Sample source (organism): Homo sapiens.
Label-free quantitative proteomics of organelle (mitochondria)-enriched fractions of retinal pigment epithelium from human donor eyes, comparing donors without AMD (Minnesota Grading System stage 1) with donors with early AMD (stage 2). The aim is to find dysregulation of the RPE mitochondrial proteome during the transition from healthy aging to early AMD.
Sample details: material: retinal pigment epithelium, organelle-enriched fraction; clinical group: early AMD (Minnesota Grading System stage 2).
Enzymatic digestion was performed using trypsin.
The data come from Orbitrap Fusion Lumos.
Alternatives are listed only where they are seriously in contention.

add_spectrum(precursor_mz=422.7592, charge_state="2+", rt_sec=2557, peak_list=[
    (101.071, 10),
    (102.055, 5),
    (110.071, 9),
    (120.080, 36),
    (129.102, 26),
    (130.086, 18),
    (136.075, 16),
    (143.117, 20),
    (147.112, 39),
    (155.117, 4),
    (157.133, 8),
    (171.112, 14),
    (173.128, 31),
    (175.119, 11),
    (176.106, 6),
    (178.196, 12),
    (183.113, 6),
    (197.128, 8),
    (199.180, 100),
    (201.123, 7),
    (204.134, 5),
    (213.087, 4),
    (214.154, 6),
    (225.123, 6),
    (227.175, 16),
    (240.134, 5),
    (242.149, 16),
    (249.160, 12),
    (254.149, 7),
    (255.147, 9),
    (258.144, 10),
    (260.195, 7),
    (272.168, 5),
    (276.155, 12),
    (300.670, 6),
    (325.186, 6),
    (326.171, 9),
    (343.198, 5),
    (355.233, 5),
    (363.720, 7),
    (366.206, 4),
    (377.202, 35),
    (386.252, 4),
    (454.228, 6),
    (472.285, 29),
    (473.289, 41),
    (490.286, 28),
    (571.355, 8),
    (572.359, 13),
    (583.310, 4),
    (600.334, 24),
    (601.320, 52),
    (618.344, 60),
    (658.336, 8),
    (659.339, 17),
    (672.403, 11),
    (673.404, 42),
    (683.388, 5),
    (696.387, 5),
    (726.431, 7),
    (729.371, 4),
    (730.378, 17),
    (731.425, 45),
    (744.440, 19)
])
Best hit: LLQLTEK (confident, 98%)
Mods: none
Molecular formula: C38H69N9O12
Matched intensity: 51%
Bonds covered: 6 of 6
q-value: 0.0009
Assignments:
101.071: Imm-Q
102.055: Imm-E
129.102: y1-H2O+
130.086: y1-NH3+
147.112: y1+
199.180: a2+
214.154: internal LQ-CO
227.175: b2+
242.149: internal LQ
258.144: y2-H2O+
276.155: y2+
300.670: y5-H2O++
325.186: internal QLT-H2O
343.198: internal QLT
355.233: b3+
377.202: y3+
490.286: y4+
600.334: y5-H2O+
601.320: y5-NH3+
618.344: y5+
731.425: y6+